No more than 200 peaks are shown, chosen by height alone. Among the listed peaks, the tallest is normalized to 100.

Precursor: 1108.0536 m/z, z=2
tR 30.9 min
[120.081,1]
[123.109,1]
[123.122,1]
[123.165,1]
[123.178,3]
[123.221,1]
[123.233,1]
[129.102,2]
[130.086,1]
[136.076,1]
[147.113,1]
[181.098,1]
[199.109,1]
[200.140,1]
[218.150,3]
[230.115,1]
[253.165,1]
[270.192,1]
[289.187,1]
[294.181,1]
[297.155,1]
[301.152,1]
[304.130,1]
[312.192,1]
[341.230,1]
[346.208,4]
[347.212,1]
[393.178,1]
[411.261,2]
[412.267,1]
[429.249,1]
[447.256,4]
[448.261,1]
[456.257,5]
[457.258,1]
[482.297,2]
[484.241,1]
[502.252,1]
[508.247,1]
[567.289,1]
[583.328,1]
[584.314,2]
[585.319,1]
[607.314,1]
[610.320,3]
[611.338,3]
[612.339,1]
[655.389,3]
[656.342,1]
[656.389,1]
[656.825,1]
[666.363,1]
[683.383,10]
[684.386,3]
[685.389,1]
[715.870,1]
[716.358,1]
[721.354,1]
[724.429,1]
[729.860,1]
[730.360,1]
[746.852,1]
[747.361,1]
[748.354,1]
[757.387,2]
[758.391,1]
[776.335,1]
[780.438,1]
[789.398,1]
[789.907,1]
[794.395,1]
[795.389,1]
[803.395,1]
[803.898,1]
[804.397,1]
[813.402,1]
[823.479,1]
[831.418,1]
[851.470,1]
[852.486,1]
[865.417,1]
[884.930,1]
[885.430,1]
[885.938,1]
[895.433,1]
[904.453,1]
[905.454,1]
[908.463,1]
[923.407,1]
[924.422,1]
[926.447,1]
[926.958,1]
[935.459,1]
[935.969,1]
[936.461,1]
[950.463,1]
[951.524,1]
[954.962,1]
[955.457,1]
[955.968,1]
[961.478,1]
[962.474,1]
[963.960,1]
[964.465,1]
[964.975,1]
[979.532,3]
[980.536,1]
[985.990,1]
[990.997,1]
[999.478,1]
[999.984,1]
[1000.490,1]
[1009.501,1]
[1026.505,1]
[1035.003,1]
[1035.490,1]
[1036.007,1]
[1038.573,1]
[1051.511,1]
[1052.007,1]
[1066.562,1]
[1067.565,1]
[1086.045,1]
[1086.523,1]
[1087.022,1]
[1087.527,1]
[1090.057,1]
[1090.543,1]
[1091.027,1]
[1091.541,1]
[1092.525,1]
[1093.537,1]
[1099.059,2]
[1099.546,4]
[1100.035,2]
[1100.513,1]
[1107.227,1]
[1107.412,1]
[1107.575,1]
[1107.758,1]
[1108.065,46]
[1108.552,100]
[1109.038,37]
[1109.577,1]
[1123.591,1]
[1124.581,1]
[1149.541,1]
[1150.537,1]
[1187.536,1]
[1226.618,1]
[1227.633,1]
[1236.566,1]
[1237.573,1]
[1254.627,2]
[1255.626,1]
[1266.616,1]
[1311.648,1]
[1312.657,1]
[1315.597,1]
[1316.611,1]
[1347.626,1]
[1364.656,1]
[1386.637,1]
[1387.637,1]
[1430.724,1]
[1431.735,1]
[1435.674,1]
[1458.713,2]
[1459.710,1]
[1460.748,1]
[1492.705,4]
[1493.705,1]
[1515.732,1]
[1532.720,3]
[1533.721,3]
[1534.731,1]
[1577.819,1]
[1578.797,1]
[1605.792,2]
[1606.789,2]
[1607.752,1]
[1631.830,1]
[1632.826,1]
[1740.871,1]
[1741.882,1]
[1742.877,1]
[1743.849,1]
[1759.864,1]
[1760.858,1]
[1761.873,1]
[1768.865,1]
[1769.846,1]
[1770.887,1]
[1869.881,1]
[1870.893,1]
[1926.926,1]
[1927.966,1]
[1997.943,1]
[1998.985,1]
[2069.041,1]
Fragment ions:
m/z 683.383: b6
m/z 456.257: b4
m/z 447.256: y5
m/z 1099.546: parent-NH3++
m/z 346.208: y4
m/z 1533.721: y15 M+1
m/z 684.386: b6 M+1
m/z 1532.720: y15
m/z 610.320: y6
m/z 655.389: a6
m/z 218.150: y2
m/z 979.532: b9
m/z 757.387: y7
m/z 584.314: b5
m/z 1605.792: b15
m/z 1458.713: b14
m/z 1606.789: b15 M+1
m/z 129.102: y1-H2O
m/z 1254.627: b12
m/z 289.187: y3
m/z 147.113: y1
m/z 1459.710: b14 M+1
m/z 961.478: y9
m/z 980.536: b9 M+1
m/z 1236.566: y12
m/z 1066.562: b10
m/z 729.860: b14++
m/z 730.360: b14++ M+1
m/z 851.470: b8
m/z 120.081: imm F
m/z 1255.626: b12 M+1
m/z 803.395: b15++
m/z 1311.648: b13
m/z 962.474: y9 M+1
m/z 457.258: b4 M+1
m/z 803.898: b15++ M+1
m/z 999.984: b19++ M+1
m/z 1534.731: y15 M+2
m/z 1237.573: y12 M+1
m/z 1149.541: y11
m/z 885.430: b16++ M+1
m/z 448.261: y5 M+1
m/z 1312.657: b13 M+1
m/z 1123.591: b11
m/z 758.391: y7 M+1
m/z 136.076: imm Y
m/z 964.465: b18++ M+1
m/z 130.086: y1-NH3
m/z 955.457: b18-NH3++
m/z 253.165: b2-NH3
m/z 999.478: b19++
m/z 1430.724: a14
m/z 904.453: y8
m/z 1051.511: y20++
m/z 656.389: a6 M+1
m/z 1035.003: b20++
m/z 297.155: internal PAQ
m/z 1067.565: b10 M+1
m/z 347.212: y4 M+1
m/z 1869.881: b17
m/z 1870.893: b17 M+1
m/z 1150.537: y11 M+1
m/z 963.960: b18++
m/z 200.140: y2-H2O
m/z 954.962: b18-H2O++
m/z 585.319: b5 M+1
m/z 1000.490: b19++ M+2
m/z 230.115: internal TGA
m/z 926.447: b17-H2O++
m/z 935.459: b17++
m/z 1092.525: y10
m/z 567.289: b5-NH3
m/z 884.930: b16++
m/z 1997.943: b19
m/z 270.192: b2
m/z 1431.735: a14 M+1
m/z 935.969: b17++ M+1
m/z 666.363: b6-NH3
m/z 301.152: internal TGAA
m/z 885.938: b16++ M+2
m/z 685.389: b6 M+2
m/z 905.454: y8 M+1
m/z 780.438: b7
m/z 341.230: b3
m/z 1093.537: y10 M+1
m/z 1435.674: y14
m/z 794.395: b15-H2O++
m/z 964.975: b18++ M+2
m/z 823.479: a8
m/z 1926.926: b18
m/z 721.354: b14-NH3++
m/z 1052.007: y20++ M+1
m/z 429.249: y5-H2O
m/z 1038.573: a10
m/z 804.397: b15++ M+2
m/z 393.178: internal YTGA
Putative IDs:
* LRADQVPAQSGMGFFYTGAAK, very strong
Mods: none
Precursor mass error: +1.6 ppm
Matched intensity: 30%
Bond coverage: 20 of 20
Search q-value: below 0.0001
Precursor neutral mass: 2214.093 Da

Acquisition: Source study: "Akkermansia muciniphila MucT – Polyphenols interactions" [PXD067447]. Organism of origin: Akkermansia muciniphila ATCC BAA-835. Conditions of this sample: strain: MucT (ATCC BAA-835); material: cells; medium: basal medium; treatment: vehicle control; time: 12 h. The digesting enzyme was trypsin. Spectra from Orbitrap Exploris 480, fragmentation method HCD.